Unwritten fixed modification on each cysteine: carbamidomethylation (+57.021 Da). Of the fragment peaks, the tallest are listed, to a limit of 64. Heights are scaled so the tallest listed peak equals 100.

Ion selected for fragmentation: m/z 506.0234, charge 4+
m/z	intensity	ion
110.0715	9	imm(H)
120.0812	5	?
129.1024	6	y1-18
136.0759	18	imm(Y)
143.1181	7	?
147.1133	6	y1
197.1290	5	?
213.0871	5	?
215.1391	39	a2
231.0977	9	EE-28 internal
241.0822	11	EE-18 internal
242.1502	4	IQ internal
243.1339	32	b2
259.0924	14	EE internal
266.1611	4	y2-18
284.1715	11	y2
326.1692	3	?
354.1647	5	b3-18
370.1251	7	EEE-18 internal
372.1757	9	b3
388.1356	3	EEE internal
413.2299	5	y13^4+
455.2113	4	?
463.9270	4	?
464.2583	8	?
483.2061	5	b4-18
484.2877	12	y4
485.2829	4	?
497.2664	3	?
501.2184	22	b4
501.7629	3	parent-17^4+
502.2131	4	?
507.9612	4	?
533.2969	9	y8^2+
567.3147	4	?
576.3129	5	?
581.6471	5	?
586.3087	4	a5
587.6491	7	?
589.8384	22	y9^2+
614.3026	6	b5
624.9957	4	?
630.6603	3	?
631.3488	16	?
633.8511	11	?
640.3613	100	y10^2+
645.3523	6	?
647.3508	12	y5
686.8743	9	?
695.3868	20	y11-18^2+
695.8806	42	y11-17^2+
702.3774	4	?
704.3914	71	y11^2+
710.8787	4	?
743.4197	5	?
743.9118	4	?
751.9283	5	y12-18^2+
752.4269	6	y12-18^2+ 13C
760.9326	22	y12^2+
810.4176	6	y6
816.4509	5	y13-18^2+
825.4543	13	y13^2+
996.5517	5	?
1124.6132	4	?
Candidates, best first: {"LEEEIQTLRVYYSLHK": "secure"}
PTMs: none
Share of listed intensity explained: 79%

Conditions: Sample conditions: run type: standard. Fragmentation mode: HCD. No biological sample was used; the peptides were synthesised.